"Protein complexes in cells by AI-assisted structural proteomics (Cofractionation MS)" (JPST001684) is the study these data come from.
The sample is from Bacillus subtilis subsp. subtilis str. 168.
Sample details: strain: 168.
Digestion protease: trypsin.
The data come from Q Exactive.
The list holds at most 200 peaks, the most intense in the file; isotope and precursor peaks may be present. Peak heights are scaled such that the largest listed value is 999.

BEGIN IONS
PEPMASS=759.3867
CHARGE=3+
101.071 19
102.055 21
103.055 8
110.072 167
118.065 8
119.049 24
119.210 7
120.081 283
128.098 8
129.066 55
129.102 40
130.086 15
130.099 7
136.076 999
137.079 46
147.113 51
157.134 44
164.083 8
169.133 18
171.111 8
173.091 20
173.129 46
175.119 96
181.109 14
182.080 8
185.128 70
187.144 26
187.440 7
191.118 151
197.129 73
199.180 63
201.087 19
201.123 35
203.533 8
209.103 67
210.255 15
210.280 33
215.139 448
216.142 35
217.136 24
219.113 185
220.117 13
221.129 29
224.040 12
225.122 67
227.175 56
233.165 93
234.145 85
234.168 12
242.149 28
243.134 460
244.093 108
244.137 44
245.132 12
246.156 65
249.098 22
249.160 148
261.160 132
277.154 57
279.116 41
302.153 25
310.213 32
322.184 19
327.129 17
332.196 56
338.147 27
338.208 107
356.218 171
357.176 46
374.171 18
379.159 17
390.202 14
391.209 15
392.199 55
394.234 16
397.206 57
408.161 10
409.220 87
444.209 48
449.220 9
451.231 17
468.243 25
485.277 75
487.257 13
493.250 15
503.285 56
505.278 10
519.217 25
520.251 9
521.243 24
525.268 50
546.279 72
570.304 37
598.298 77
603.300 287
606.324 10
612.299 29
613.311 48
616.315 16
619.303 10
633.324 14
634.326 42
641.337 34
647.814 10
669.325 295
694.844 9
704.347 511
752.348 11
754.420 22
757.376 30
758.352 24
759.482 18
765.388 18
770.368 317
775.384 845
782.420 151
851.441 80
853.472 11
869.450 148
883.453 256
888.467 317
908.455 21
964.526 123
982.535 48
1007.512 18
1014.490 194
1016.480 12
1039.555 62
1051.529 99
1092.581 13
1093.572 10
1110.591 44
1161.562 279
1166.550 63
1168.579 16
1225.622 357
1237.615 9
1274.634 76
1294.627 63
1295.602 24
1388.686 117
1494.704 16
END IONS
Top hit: AFLEHALSLGADYLATGHYAR
Confidence in the match: near certain, 99%
Elemental formula: C104H154N28O30
Precursor mass error: -0.1 ppm
Explained intensity: 70%
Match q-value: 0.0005
Species: Bacillus subtilis
Order not fixed by the main ion series: A1-F2, A6-L7
Labelled peaks:
| m/z | ion |
|---|---|
| 175.119 | y1 |
| 246.156 | y2 |
| 409.220 | y3 |
| 546.279 | y4 |
| 603.300 | y5 |
| 302.153 | y5++ |
| 704.347 | y6 |
| 775.384 | y7 |
| 888.467 | y8 |
| 1051.529 | y9 |
| 1166.550 | y10 |
| 619.303 | y11++ |
| 1294.627 | y12 |
| 647.814 | y12++ |
| 908.455 | y17++ |
| 219.113 | b2 |
| 332.196 | b3 |
| 598.298 | b5 |
| 782.420 | b7 |
| 869.450 | b8 |
| 982.535 | b9 |
| 1039.555 | b10 |
| 1110.591 | b11 |
| 1225.622 | b12 |
| 613.311 | b12++ |
| 1388.686 | b13 |
| 694.844 | b13++ |
| 391.209 | y3-H2O |
| 757.376 | y7-H2O |
| 851.441 | b8-H2O |
| 964.526 | b9-H2O |
| 1092.581 | b11-H2O |
| 191.118 | a2 |
| 570.304 | a5 |
| 754.420 | a7 |
| 101.071 | GA-CO internal |
| 129.066 | GA internal |
| 157.134 | AL-CO internal |
| 171.111 | LG internal |
| 173.091 | AT internal |
| 173.129 | LS-CO internal |
| 181.109 | HA-CO internal |
| 185.128 | AL internal |
| 201.123 | LS internal |
| 209.103 | HA internal |
| 215.139 | LE-CO internal |
| 225.122 | LE-H2O internal |
| 233.165 | FL-CO internal |
| 242.149 | LGA internal |
| 243.134 | LE internal |
| 244.093 | GAD internal |
| 249.160 | YL-CO internal |
| 261.160 | FL internal |
| 277.154 | YL internal |
| 338.147 | EHA internal |
| 357.176 | LGAD internal |
| 390.202 | FLE internal |
| 451.231 | LEHA internal |
| 102.055 | imm. E |
| 110.072 | imm. H |
| 120.081 | imm. F |
| 136.076 | imm. Y |
| 137.079 | imm. Y M+1 |
| 216.142 | LE-CO internal M+1 |
| 220.117 | b2 M+1 |
| 234.168 | FL-CO internal M+1 |
| 244.137 | LE internal M+1 |